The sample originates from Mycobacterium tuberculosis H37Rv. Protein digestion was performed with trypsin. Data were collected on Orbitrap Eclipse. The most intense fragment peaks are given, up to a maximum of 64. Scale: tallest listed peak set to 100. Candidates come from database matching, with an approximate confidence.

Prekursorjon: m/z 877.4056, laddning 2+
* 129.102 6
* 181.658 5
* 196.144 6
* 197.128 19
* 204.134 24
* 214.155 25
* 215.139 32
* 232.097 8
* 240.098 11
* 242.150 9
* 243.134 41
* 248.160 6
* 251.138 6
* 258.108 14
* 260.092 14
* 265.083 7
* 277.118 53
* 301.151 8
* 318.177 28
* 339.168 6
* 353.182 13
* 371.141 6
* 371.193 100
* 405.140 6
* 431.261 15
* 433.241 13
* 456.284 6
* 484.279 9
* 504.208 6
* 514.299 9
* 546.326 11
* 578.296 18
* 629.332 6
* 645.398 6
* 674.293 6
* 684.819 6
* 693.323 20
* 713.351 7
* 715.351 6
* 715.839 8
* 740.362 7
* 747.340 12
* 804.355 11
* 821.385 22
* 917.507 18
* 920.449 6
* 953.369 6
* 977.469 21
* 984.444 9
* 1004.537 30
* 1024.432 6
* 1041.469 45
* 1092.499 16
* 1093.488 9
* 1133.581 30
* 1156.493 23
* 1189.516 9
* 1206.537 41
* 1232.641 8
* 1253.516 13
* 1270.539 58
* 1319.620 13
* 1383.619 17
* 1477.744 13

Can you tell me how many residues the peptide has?
It has 15 residues.

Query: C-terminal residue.
Lysine, K.

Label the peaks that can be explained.
204.134,y2 +GK
318.177,y3 +N
431.261,y4 +L
578.296,y5 +M(ox)
693.323,y6 +D
821.385,y7 +Q
984.444,y8 +Y
1041.469,y9 +G
1156.493,y10 +D
1270.539,y11 +N
1383.619,y12 +I
243.134,b2 +LE
371.193,b3 +Q
484.279,b4 +I
713.351,b6 +ND
129.102,y1-18
301.151,y3-17
514.299,y5-64
804.355,y7-17
920.449,y8-64
977.469,y9-64
1024.432,y9-17
1092.499,y10-64
1206.537,y11-64
1253.516,y11-17
1319.620,y12-64
747.340,y13-18^2
353.182,b3-18
215.139,a2
456.284,a4
214.155,internal QI-28
240.098,internal EQ-18
242.150,internal QI
258.108,internal EQ

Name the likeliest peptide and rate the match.
LEQINDGYQDM(ox)LNGK, 0.99

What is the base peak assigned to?
That's b3 at m/z 371.193, in other words the first 3 residues (LEQ), charge 1+.

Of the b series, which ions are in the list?
b2, b3, b4 and b6.

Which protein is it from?
Alcohol dehydrogenase B (adhB, P9WQC7), residues 348 to 362.

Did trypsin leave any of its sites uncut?
There are none.